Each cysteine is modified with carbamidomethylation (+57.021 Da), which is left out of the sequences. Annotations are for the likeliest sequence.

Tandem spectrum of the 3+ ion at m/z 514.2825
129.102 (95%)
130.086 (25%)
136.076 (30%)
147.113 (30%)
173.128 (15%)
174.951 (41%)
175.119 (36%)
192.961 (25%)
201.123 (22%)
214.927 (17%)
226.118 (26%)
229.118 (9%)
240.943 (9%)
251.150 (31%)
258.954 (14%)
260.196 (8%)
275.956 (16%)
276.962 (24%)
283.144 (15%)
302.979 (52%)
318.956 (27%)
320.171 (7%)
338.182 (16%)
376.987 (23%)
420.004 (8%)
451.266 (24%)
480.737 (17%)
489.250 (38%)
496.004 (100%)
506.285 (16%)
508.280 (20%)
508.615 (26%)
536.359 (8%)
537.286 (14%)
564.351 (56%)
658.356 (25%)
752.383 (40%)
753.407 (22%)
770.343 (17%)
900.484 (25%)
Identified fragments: y1 at 147.11; y5 at 537.29; y7 at 752.38; y9^2 at 489.25; b2 at 251.15; b3 at 338.18; b4 at 451.27; b5 at 564.35; y1-H2O at 129.10; y1-NH3 at 130.09; y9-NH3^2 at 480.74; b3-H2O at 320.17; a5 at 536.36; parent-H2O^3 at 508.28; parent-H2O^3 M+1 at 508.62
Ranking: {"LHSLIPQSQTTSTK": "near certain, 99%"}
Molecular formula: C66H113N19O23
Matched intensity: 42%
Precursor neutral mass: 1539.826 Da

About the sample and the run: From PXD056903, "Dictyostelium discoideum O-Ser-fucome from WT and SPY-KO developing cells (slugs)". Sample: Dictyostelium discoideum. Experimental condition: strain: AX3; genotype: wild type; treatment: immunoprecipitation with anti-O-Ser-fucose antibody; extract: anti-FOS immunoprecipitate. The proteins had been digested by trypsin. Recorded with HCD fragmentation (instrument: Q Exactive Plus).